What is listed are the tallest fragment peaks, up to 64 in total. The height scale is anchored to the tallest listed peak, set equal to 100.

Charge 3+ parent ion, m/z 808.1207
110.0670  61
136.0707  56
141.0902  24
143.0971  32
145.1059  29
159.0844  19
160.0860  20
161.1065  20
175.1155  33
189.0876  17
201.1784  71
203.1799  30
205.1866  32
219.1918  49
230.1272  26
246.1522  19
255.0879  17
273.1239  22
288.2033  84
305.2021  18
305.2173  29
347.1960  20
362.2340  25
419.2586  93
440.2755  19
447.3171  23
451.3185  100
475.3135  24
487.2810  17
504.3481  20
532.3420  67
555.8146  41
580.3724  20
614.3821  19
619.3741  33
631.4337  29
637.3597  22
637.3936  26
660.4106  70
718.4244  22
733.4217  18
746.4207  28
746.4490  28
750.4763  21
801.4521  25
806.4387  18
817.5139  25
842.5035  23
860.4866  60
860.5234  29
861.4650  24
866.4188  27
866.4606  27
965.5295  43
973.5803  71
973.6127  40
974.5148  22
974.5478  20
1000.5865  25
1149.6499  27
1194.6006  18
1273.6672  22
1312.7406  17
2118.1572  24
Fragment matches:
ion	m/z
y_1	451.3185
y_2	637.3936
y_3	750.4763
y_7	1149.6499
y_8	1312.7406
y_14^2+	974.5148
b_1	362.2340
b_2	475.3135
b_3	532.3420
b_5	746.4490
b_6	860.4866
b_7	973.5803
b_8^2+	555.8146
b_9	1273.6672
a_2	447.3171
a_3	504.3481
Putative IDs:
* [iTRAQ8plex]-GIGVDNLHYLNDGLWK[iTRAQ8plex] (99%)
Modifications: an iTRAQ 8-plex tag on the N-terminus and an iTRAQ 8-plex tag on K16
Formula: C97[13C]14H172N28[15N]2O30
Precursor mass error: +5.6 ppm
Intensity explained: 29%
From protein: PUA domain-containing protein (Ahy_A07g034161, A0A445CB39)
Location: 161-176
Taxon: Arachis hypogaea
Order taken from the database: V4-D5, L10-G13

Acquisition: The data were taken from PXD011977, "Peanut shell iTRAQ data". Organism: Arachis hypogaea. Sample conditions: run type: fraction series; material: shell; extract: high-pH reversed-phase peptide fraction; itraq channels: mixed treatment conditions. Protease: trypsin. The measurements were made on TripleTOF 5600.